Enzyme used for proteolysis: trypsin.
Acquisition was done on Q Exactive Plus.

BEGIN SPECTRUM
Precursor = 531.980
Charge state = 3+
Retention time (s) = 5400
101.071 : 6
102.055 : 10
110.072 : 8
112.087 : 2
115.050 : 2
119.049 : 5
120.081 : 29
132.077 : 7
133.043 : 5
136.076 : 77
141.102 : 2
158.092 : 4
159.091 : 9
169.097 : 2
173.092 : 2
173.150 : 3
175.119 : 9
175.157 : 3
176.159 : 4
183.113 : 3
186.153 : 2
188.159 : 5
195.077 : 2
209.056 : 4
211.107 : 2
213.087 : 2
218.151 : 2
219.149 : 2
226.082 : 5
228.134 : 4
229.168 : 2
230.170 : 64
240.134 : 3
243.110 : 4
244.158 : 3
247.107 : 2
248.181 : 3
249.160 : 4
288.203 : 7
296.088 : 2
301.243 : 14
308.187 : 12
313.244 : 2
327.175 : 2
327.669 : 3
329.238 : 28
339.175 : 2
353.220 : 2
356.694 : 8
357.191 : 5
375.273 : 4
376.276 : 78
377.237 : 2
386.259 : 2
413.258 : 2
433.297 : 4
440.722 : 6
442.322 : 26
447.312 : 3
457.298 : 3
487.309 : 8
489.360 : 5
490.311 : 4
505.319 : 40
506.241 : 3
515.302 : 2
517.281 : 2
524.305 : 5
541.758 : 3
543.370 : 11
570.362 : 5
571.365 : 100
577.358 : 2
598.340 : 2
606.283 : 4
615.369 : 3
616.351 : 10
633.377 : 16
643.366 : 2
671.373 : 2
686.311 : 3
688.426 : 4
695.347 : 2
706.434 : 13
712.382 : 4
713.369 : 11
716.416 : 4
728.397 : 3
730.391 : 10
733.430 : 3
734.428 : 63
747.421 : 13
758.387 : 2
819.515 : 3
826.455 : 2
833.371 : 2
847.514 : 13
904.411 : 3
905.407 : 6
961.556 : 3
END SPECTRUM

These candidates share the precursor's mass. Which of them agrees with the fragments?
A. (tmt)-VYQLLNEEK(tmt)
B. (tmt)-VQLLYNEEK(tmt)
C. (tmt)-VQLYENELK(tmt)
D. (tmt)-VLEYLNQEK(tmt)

D, namely (tmt)-VLEYLNQEK(tmt). b and y ions matched: 4 for A, 4 for B, 5 for C and 10 for D.

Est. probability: 0.99
Ions assigned: 101.07 -> imm(Q), 102.06 -> imm(E), 136.08 -> imm(Y), 228.13 -> internal LN, 230.17 -> tag ion, 243.11 -> internal NQ, 244.16 -> y2-H2O(2+), 301.24 -> a1, 308.19 -> y3-H2O(2+), 329.24 -> b1, 376.28 -> y1, 442.32 -> b2, 487.31 -> y2-H2O, 505.32 -> y2, 543.37 -> a3, 571.37 -> b3, 615.37 -> y3-H2O, 616.35 -> y3-NH3, 633.38 -> y3, 706.43 -> a4, 716.42 -> b4-H2O, 730.39 -> y4-NH3, 734.43 -> b4, 747.42 -> y4, 819.52 -> a5, 847.51 -> b5, 961.56 -> b6